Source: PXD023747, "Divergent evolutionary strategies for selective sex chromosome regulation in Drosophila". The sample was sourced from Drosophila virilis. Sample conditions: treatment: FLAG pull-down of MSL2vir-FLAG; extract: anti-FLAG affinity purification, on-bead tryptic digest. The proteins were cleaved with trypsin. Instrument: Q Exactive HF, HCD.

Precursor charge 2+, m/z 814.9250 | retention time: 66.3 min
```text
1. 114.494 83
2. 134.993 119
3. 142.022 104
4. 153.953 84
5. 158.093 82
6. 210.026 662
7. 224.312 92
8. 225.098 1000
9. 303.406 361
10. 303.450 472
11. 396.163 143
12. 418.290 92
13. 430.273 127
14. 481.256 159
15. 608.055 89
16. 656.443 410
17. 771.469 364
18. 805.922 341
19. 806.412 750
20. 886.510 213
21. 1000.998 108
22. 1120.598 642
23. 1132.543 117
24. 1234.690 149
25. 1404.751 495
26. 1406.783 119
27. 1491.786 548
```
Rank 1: HSGNISFDDILAIAR (confidence 99%)
Modifications: none | Monoisotopic mass: 1627.8318 Da | Precursor mass error: +2.2 ppm | Share of listed intensity explained: 65% | Bonds covered: 8 of 14 | Protein: Large ribosomal subunit protein uL11 (Dvir\GJ20445, B4LP07) | Residues: 100-114 | Observed mass: 1627.835 Da
Ion assignments: 158.093 is y1-NH3; 225.098 is b2; 396.163 is b4; 430.273 is y4; 656.443 is y6; 771.469 is y7; 805.922 is p-H2O++; 806.412 is p-NH3++; 886.510 is y8; 1120.598 is y10; 1404.751 is y13; 1491.786 is y14